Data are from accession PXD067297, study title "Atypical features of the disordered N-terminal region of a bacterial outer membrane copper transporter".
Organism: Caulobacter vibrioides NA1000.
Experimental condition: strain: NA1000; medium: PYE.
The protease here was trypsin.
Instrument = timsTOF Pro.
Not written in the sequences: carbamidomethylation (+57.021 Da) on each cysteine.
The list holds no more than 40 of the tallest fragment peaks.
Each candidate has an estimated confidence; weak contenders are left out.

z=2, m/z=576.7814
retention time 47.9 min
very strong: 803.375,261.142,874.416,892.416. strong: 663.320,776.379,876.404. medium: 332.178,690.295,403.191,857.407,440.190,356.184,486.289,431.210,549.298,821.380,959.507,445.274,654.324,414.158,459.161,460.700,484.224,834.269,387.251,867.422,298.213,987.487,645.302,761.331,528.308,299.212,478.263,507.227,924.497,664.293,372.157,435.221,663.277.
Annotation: 261.142 [y2], 332.178 [y3], 821.380 [b8], 892.416 [b9], 440.190 [b5-18], 690.295 [b7-18], 803.375 [b8-18], 874.416 [b9-18], 987.487 [b10-18], 298.213 [int(LAL)], 435.221 [int(SYLA)]
Suggested sequence: AGTPMSYLALE (60%) / other (40%)
Neutral mass: 1151.548 Da